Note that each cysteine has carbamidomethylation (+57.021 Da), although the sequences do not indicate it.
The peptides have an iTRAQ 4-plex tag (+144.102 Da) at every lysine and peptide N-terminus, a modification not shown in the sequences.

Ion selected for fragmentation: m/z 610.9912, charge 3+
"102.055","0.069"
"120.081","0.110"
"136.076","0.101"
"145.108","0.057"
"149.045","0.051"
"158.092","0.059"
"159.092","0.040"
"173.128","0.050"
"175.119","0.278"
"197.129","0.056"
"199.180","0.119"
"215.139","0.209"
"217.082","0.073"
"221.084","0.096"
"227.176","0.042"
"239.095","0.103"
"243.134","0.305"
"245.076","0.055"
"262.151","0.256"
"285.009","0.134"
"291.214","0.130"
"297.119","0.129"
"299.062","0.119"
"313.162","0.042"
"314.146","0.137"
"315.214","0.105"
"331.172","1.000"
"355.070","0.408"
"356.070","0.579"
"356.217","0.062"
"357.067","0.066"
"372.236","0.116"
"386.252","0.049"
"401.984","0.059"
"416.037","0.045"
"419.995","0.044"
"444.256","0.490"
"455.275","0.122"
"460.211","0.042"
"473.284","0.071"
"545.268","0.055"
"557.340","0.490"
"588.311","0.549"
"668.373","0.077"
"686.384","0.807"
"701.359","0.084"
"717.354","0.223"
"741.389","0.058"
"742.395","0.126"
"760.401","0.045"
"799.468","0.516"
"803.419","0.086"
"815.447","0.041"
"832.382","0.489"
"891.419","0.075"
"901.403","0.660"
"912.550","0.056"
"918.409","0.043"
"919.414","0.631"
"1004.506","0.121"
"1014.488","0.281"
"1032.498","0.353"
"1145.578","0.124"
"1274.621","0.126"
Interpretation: GLGTDEDSILN[-17.0265]LLTSR, probability 70% / another sequence or form, probability 30%
Ion assignments: 102.06 is immonium E, 145.11 is tag ion, 158.09 is y_1-NH3, 175.12 is y_1, 197.13 is LT-H2O internal, 199.18 is IL-CO internal, 215.14 is LT internal, 217.08 is TD internal, 227.18 is IL internal, 245.08 is DE internal, 262.15 is y_2, 315.21 is b_2, 372.24 is b_3, 455.28 is b_4-H2O, 473.28 is b_4, 588.31 is b_5, 668.37 is y_6-H2O, 686.38 is y_6, 717.35 is b_6, 799.47 is y_7, 832.38 is b_7, 891.42 is a_8, 901.40 is b_8-H2O, 912.55 is y_8, 919.41 is b_8, 1004.51 is a_9, 1014.49 is b_9-H2O, 1032.50 is b_9, 1145.58 is b_10

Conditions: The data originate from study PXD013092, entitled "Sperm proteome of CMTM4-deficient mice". Taxonomy: Mus musculus. Sample details: material: sperm; itraq mix: Cmtm4 knockout and wild type. Digestion of the proteins employed trypsin. The measurements were made on Q Exactive.